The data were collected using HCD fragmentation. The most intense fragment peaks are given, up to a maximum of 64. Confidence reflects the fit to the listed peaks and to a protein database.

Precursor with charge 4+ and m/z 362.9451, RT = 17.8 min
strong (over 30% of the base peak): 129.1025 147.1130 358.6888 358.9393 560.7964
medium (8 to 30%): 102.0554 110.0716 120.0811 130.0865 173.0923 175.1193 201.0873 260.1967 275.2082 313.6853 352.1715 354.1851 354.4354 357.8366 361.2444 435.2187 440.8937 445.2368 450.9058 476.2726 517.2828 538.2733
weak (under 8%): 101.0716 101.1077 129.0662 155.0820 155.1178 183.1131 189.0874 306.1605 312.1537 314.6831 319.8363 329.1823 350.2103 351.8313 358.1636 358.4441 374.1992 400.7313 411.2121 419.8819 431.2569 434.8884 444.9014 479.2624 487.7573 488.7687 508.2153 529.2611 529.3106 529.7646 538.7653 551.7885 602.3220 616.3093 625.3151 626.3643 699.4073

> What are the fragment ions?
147.1130 = y(1) +K | 260.1967 = y(2) +L | 361.2444 = y(3) +T | 476.2726 = y(4) +D | 431.2569 = y(7)(2+) +KEK | 488.7687 = y(8)(2+) +D | 517.2828 = y(9)(2+) +G | 560.7964 = y(10)(2+) +S | 374.1992 = y(10)(3+) | 625.3151 = y(11)(2+) +E | 440.8937 = y(12)(3+) +A | 329.1823 = b(3) +KAE | 434.8884 = b(12)(3+) | 129.1025 = y(1)-H2O | 130.0865 = y(1)-NH3 | 551.7885 = y(10)-H2O(2+) | 616.3093 = y(11)-H2O(2+) | 183.1131 = b(2)-NH3 | 312.1537 = b(3)-NH3 | 101.1077 = a(1) | 358.4441 = precursor-H2O(4+) | 102.0554 = imm(E)

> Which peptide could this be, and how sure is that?
KAESGDKEKDTLK
Conf.: firm, 99%

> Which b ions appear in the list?
b3 and b12.

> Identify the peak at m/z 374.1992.
Ion: y(10)(3+). m/z: 374.1992. Corresponds to the last 10 residues (SGDKEKDTLK), charge 3+.